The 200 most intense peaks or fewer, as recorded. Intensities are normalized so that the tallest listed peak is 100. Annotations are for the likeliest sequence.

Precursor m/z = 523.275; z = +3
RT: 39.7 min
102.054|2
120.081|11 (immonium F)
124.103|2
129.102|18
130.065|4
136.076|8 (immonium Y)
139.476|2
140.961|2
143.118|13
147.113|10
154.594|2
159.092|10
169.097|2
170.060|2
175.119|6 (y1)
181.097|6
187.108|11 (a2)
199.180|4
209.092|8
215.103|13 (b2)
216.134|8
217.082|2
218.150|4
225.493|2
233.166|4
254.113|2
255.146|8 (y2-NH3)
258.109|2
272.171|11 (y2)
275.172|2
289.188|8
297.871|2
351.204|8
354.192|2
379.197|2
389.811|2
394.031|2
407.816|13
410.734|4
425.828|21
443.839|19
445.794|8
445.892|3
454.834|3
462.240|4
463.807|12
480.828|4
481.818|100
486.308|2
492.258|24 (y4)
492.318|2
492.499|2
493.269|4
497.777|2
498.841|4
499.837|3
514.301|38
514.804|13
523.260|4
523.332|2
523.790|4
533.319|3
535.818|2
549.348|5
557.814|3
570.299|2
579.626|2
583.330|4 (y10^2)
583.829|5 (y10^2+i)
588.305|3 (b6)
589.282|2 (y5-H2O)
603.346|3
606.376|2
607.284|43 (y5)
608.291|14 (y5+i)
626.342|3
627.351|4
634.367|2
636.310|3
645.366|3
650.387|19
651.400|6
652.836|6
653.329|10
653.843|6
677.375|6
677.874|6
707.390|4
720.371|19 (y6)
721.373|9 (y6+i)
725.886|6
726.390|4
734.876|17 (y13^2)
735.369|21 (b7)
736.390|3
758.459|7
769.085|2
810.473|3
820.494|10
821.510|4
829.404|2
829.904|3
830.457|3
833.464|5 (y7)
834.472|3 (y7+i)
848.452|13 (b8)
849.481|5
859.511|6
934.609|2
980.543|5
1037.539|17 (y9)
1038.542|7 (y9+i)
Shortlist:
#1 VN[+0.9840]TSKGFLIDGYPR, 99%
Formula: C71H110N18O22
Theoretical neutral mass: 1566.8042 Da
Share of listed intensity explained: 33%
Backbone bonds with an ion: 11 of 13
Protein: Adenylate kinase isoenzyme 1 (AK1, P00568)
Position in protein: 84-97
Species: Homo sapiens
Residues whose order the peaks leave open: T3-S4, G11-Y12

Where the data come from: Taxon: Homo sapiens. Enzyme: trypsin. These are HCD spectra.